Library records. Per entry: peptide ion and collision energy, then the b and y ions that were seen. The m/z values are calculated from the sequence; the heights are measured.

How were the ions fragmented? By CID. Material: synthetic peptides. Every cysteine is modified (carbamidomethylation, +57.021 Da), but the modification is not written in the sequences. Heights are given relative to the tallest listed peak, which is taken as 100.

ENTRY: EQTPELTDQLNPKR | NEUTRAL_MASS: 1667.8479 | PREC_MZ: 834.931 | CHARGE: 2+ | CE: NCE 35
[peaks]
258.108 2 <b2>
303.214 1 <y2>
359.156 4 <b3>
400.267 35 <y3>
456.209 1 <b4>
486.267 1 <y8^2+>
514.310 19 <y4>
542.809 6 <y9^2+>
585.251 1 <b5>
607.330 4 <y10^2+>
627.394 10 <y5>
655.857 100 <y11^2+>
698.336 4 <b6>
706.381 54 <y12^2+>
747.875 1 <b13^2+>
755.452 58 <y6>
770.410 13 <y13^2+>
799.383 3 <b7>
870.479 23 <y7>
914.410 8 <b8>
971.527 39 <y8>
1042.469 2 <b9>
1084.611 18 <y9>
1155.553 4 <b10>
1213.654 4 <y10>
1269.596 9 <b11>
1310.706 54 <y11>
1366.649 1 <b12>
1411.754 9 <y12>
1494.743 4 <b13>
1539.812 1 <y13>

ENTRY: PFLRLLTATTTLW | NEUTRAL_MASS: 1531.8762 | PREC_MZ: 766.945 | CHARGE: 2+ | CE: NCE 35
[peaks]
245.128 2 <b2>
318.181 25 <y2>
358.213 5 <b3>
370.745 1 <b6^2+>
419.229 6 <y3>
421.268 1 <b7^2+>
456.787 3 <b8^2+>
507.311 23 <b9^2+>
514.314 17 <b4>
520.277 18 <y4>
557.835 9 <b10^2+>
608.358 57 <b11^2+>
621.324 27 <y5>
627.398 13 <b5>
644.885 3 <y11^2+>
664.900 83 <b12^2+>
692.361 11 <y6>
718.419 2 <y12^2+>
740.482 88 <b6>
793.409 17 <y7>
841.529 46 <b7>
906.493 4 <y8>
912.567 100 <b8>
1013.614 71 <b9>
1019.577 2 <y9>
1114.662 37 <b10>
1175.678 2 <y10>
1215.710 60 <b11>
1288.762 4 <y11>
1328.794 37 <b12>
1435.831 1 <y12>

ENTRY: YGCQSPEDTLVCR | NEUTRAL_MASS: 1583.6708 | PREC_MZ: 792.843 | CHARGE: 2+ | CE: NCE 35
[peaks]
221.092 1 <b2>
335.150 14 <y2>
381.123 11 <b3>
382.192 1 <y6^2+>
434.218 12 <y3>
495.240 1 <y8^2+>
509.181 8 <b4>
538.756 1 <y9^2+>
547.302 8 <y4>
596.213 14 <b5>
602.785 1 <y10^2+>
648.350 16 <y5>
682.800 15 <y11^2+>
693.266 1 <b6>
711.311 3 <y12^2+>
763.377 10 <y6>
822.309 3 <b7>
892.419 3 <y7>
937.336 8 <b8>
989.472 100 <y8>
1038.383 3 <b9>
1076.504 49 <y9>
1151.467 6 <b10>
1204.563 9 <y10>
1250.536 11 <b11>
1364.593 1 <y11>
1410.566 3 <b12>
1421.615 1 <y12>

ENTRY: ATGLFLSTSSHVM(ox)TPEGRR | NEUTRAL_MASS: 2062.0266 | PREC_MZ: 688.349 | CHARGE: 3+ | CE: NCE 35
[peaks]
194.624 1 <y3^2+>
230.114 1 <b3>
259.146 1 <y4^2+>
307.672 1 <y5^2+>
331.220 1 <y2>
343.198 6 <b4>
358.196 1 <y6^2+>
388.242 3 <y3>
431.714 4 <y7^2+>
481.248 4 <y8^2+>
490.266 7 <b5>
517.284 3 <y4>
549.777 3 <y9^2+>
551.780 2 <b11^2+>
593.293 6 <y10^2+>
601.314 6 <b12^2+>
603.350 15 <b6>
614.337 4 <y5>
636.809 17 <y11^2+>
715.385 3 <y6>
725.356 2 <b14^2+>
730.849 87 <y13^2+>
773.882 4 <b15^2+>
787.391 100 <y14^2+>
791.430 5 <b8>
838.403 8 <b16^2+>
862.420 35 <y7>
866.914 4 <b17^2+>
917.467 9 <y16^2+>
944.965 4 <b18^2+>
945.978 26 <y17^2+>
961.488 2 <y8>
965.494 1 <b10>
1098.547 1 <y9>
1102.553 3 <b11>
1185.579 1 <y10>
1201.621 2 <b12>
1348.657 1 <b13>
1546.757 1 <b15>
1573.775 1 <y14>
1675.800 1 <b16>

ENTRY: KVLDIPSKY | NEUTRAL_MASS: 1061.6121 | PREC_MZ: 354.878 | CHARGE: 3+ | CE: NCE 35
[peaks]
171.131 1 <b3^2+>
182.081 1 <y1>
199.108 1 <y3^2+>
228.171 1 <b2>
228.644 1 <b4^2+>
247.634 99 <y4^2+>
285.186 18 <b5^2+>
304.176 1 <y5^2+>
310.176 1 <y2>
333.713 3 <b6^2+>
341.255 1 <b3>
377.229 1 <b7^2+>
397.208 9 <y3>
418.232 1 <y7^2+>
441.276 1 <b8^2+>
456.282 81 <b4>
467.766 1 <y8^2+>
494.261 100 <y4>
569.366 58 <b5>
607.345 1 <y5>
666.419 1 <b6>
753.451 1 <b7>

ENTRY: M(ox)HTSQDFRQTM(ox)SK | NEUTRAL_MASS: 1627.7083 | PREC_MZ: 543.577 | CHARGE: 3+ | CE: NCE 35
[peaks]
191.094 1 <y3^2+>
234.145 1 <y2>
237.094 1 <b4^2+>
285.102 12 <b2>
301.124 1 <b5^2+>
358.637 1 <b6^2+>
383.697 1 <y6^2+>
386.149 2 <b3>
432.171 1 <b7^2+>
457.232 100 <y7^2+>
473.181 1 <b4>
482.228 1 <y4>
510.222 5 <b8^2+>
514.745 2 <y8^2+>
574.251 1 <b9^2+>
578.774 2 <y9^2+>
601.240 1 <b5>
610.286 1 <y5>
622.290 10 <y10^2+>
672.814 39 <y11^2+>
698.293 13 <b11^2+>
716.267 43 <b6>
741.344 6 <y12^2+>
741.809 6 <b12^2+>
766.388 1 <y6>
863.335 1 <b7>
913.456 1 <y7>
1028.483 1 <y8>

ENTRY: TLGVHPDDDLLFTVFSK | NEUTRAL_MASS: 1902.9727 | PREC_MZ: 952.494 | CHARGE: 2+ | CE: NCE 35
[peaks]
272.160 1 <b3>
371.229 2 <b4>
381.213 11 <y3>
418.201 2 <b8^2+>
477.787 1 <y8^2+>
480.282 14 <y4>
508.288 26 <b5>
532.256 1 <b10^2+>
535.300 1 <y9^2+>
581.329 9 <y5>
588.798 2 <b11^2+>
605.341 1 <b6>
650.327 1 <y11^2+>
662.333 3 <b12^2+>
698.853 5 <y12^2+>
712.856 1 <b13^2+>
720.367 7 <b7>
728.398 9 <y6>
762.391 1 <b14^2+>
767.383 41 <y13^2+>
816.917 7 <y14^2+>
835.394 12 <b8>
841.482 8 <y7>
845.428 41 <y15^2+>
879.441 8 <b16^2+>
901.970 3 <y16^2+>
954.566 1 <y8>
1063.505 8 <b10>
1069.593 10 <y9>
1176.589 13 <b11>
1184.620 6 <y10>
1299.647 8 <y11>
1323.658 11 <b12>
1396.699 100 <y12>
1424.706 4 <b13>
1523.774 8 <b14>
1533.758 11 <y13>
1632.827 1 <y14>
1670.842 6 <b15>
1689.848 1 <y15>
1757.875 3 <b16>

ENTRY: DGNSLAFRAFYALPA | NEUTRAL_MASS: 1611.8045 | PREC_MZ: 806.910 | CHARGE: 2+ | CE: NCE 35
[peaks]
287.099 1 <b3>
300.192 4 <y3>
371.229 1 <y4>
374.131 1 <b4>
431.214 1 <b8^2+>
454.753 1 <y8^2+>
487.215 1 <b5>
528.287 1 <y9^2+>
534.292 4 <y5>
540.267 1 <b10^2+>
558.252 1 <b6>
620.348 1 <y11^2+>
621.799 6 <b11^2+>
657.317 70 <b12^2+>
681.361 2 <y6>
705.320 27 <b7>
713.859 100 <b13^2+>
749.396 1 <y14^2+>
762.386 25 <b14^2+>
861.421 3 <b8>
908.499 2 <y8>
932.458 3 <b9>
1055.567 1 <y9>
1079.527 12 <b10>
1126.604 2 <y10>
1239.688 1 <y11>
1242.590 7 <b11>
1313.627 15 <b12>
1326.720 1 <y12>
1426.711 84 <b13>

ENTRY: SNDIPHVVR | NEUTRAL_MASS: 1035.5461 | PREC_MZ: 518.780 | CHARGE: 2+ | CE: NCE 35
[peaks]
175.119 8 <y1>
202.082 6 <b2>
255.661 3 <y4^2+>
274.187 7 <y2>
304.187 6 <y5^2+>
317.109 33 <b3>
360.729 7 <y6^2+>
373.256 3 <y3>
382.190 1 <b7^2+>
418.243 4 <y7^2+>
430.193 16 <b4>
475.264 4 <y8^2+>
510.315 100 <y4>
527.246 1 <b5>
607.367 86 <y5>
664.305 1 <b6>
720.452 6 <y6>
763.373 3 <b7>
835.478 6 <y7>
862.442 5 <b8>
949.521 1 <y8>